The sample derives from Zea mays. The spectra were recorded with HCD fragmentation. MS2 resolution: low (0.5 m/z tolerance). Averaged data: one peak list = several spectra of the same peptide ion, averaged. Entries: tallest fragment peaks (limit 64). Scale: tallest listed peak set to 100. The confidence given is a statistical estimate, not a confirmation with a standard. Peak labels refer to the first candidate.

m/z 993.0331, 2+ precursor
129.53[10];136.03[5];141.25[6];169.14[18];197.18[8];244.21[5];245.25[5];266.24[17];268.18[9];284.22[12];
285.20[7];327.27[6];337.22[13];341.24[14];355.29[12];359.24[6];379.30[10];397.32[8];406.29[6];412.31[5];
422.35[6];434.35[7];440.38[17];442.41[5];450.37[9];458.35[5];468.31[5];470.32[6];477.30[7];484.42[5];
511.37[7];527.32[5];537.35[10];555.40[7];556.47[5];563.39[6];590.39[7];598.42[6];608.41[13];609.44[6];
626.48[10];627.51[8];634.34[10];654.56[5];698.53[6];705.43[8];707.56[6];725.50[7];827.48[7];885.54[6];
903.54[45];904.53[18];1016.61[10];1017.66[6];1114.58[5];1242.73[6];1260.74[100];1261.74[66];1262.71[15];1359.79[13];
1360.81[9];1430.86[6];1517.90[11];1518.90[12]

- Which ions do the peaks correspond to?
  141.25  a2
169.14  b2
268.18  b3
327.27  a4
337.22  b4-H2O
355.29  b4
359.24  y3-H2O
434.35  y4
440.38  a5
450.37  b5-H2O
468.31  b5
527.32  a6
537.35  b6-H2O
555.40  b6
563.39  y5
598.42  a7
608.41  b7-H2O
626.48  b7
634.34  y6
705.43  y7
707.56  b8-H2O
725.50  b8
885.54  y9-H2O
903.54  y9
904.53  y9+i
1016.61  y10
1017.66  y10+i
1242.73  y12-H2O
1260.74  y12
1261.74  y12+i
1359.79  y13
1360.81  y13+i
1430.86  y14
1517.90  y15
1518.90  y15+i

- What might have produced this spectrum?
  {"APVSISAVPFLPTAAEGETK": "99%"}

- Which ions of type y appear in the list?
  y4, y5, y6, y7, y9, y10, y12, y13, y14 and y15.

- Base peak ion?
  The m/z 1260.74 peak is y12, meaning the last 12 residues (PFLPTAAEGETK), charge 1+.

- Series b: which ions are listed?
  b2, b3, b4, b5, b6, b7 and b8.